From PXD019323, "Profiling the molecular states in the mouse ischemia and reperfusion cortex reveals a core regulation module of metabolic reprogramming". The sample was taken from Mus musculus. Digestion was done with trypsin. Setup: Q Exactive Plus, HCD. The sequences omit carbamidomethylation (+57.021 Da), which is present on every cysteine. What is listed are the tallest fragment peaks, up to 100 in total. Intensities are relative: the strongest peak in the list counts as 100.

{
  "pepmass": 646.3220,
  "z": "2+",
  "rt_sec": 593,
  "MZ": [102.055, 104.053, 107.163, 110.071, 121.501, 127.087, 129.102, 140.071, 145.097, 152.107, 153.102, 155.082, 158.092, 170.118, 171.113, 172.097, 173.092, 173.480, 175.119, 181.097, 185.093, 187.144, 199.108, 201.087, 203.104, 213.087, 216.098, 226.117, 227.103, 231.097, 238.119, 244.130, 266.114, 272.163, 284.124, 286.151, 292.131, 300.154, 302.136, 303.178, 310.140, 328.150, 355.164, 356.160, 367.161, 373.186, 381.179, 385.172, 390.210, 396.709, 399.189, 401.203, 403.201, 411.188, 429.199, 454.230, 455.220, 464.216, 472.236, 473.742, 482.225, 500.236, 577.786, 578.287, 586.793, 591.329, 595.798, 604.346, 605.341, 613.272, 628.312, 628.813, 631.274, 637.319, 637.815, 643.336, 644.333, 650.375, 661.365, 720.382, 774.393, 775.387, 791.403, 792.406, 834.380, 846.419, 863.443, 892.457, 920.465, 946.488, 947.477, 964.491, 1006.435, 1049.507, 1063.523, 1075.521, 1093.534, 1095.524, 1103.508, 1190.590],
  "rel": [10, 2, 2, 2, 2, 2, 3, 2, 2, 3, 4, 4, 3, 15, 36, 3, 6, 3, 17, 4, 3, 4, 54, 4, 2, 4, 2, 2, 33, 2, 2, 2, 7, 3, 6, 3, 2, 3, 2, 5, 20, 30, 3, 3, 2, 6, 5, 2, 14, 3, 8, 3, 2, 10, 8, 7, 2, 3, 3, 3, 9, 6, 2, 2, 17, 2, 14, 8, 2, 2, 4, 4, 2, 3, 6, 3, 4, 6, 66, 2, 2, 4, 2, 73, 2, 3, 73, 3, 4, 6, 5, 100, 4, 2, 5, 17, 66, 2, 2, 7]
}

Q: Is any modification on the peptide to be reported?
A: The answer is yes: hydroxyisobutyrylation on K8.

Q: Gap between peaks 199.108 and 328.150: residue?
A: Spacing 129.042 -> glutamate (E), residue mass 129.043.

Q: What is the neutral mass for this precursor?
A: 1290.629 Da, calculated as (m/z − 1.00728) × 2.

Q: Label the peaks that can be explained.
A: 175.119 (y1) | 303.178 (y2) | 390.210 (y3) | 604.346 (y4) | 661.365 (y5) | 792.406 (y6) | 396.709 (y6^2) | 863.443 (y7) | 964.491 (y8) | 1093.534 (y9) | 1190.590 (y10) | 595.798 (y10^2) | 199.108 (b2) | 328.150 (b3) | 429.199 (b4) | 500.236 (b5) | 631.274 (b6) | 158.092 (y1-17) | 286.151 (y2-17) | 373.186 (y3-17) | 644.333 (y5-17) | 774.393 (y6-18) | 846.419 (y7-17) | 946.488 (y8-18) | 473.742 (y8-18^2) | 1075.521 (y9-18) | 586.793 (y10-18^2) | 181.097 (b2-18) | 310.140 (b3-18) | 411.188 (b4-18) | 482.225 (b5-18) | 613.272 (b6-18) | 171.113 (a2) | 300.154 (a3) | 401.203 (a4) | 637.319 (precursor-18^2) | 145.097 (internal TA-28) | 155.082 (internal TA-18) | 173.092 (internal TA) | 203.104 (internal ET-28) | 213.087 (internal ET-18) | 216.098 (internal SQ) | 227.103 (internal PE) | 231.097 (internal ET) | 272.163 (internal GK[hydroxyisobutyryl]) | 284.124 (internal ETA-18) | 302.136 (internal ETA) | 399.189 (internal PETA) | 403.201 (internal MGK[hydroxyisobutyryl]) | 102.055 (E immonium) | 104.053 (M immonium)

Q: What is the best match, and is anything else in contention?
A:
- TPETAMGK[hydroxyisobutyryl]SQR | probable

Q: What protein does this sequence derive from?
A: Neutral amino acid transporter A (Slc1a4, O35874), residues 24 to 34.

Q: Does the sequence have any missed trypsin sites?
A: Missed sites: 0.

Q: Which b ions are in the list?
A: b2, b3, b4, b5 and b6.